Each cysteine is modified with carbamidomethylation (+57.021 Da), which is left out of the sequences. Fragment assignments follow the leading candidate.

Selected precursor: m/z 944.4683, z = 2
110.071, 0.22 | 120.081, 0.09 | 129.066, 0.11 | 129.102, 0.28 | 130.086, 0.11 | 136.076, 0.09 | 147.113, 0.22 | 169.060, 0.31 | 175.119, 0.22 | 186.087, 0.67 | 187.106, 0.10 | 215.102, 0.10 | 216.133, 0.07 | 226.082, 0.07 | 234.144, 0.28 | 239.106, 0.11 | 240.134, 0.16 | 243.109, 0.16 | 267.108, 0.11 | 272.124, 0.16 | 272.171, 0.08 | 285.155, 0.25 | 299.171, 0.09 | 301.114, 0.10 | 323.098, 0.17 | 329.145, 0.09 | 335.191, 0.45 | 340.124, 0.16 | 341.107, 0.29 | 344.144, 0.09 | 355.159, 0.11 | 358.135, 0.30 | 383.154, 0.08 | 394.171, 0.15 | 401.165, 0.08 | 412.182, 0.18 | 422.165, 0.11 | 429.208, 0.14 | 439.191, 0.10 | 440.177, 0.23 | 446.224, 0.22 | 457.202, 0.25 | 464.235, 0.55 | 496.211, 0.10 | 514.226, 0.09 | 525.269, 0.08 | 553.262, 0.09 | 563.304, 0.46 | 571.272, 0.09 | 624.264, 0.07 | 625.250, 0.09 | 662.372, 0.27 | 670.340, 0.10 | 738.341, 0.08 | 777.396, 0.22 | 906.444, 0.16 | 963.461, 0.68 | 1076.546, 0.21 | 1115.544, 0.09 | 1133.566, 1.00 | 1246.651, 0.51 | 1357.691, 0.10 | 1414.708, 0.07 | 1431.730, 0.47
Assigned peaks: y1 = 147.113, y2 = 234.144, y3 = 335.191, y4 = 464.235, y5 = 563.304, y6 = 662.372, y7 = 777.396, y8 = 906.444, y9 = 963.461, y10 = 1076.546, y11 = 1133.566, y12 = 1246.651, y14 = 1431.730, b2 = 186.087, b3 = 243.109, b4 = 358.135, b5 = 457.202, b6 = 514.226, y1-H2O = 129.102, y1-NH3 = 130.086, y2-H2O = 216.133, y4-H2O = 446.224, y13-NH3 = 1357.691, y14-NH3 = 1414.708, b2-NH3 = 169.060, b3-NH3 = 226.082, b4-H2O = 340.124, b4-NH3 = 341.107, b5-H2O = 439.191, b5-NH3 = 440.177, b6-H2O = 496.211, b7-NH3 = 625.250, b8-NH3 = 738.341, a5 = 429.208, int(DV-CO) = 187.106, int(DV) = 215.102, int(GDV) = 272.124, int(VGQ) = 285.155, int(GQL) = 299.171, int(QGD) = 301.114, int(GDVG) = 329.145, int(EDV) = 344.144, int(GEDV) = 401.165
Ranked matches:
- GQGDVGQLGLGEDVVETSK - very strong
Elemental formula: C78H130N22O32 | Theoretical neutral mass: 1886.9222 Da | Cleavages seen: 17 of 18 | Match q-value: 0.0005 | Measured neutral mass: 1886.922 Da | Peptide ends: one end was not made by the enzyme | Residues the ladder does not order: G1-Q2

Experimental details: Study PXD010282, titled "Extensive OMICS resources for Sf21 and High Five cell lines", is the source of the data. Species in the dataset: Spodoptera frugiperda and Trichoplusia ni. Enzymatic digestion was performed using trypsin. Charge deconvolution was applied to those fragments whose charge was readable.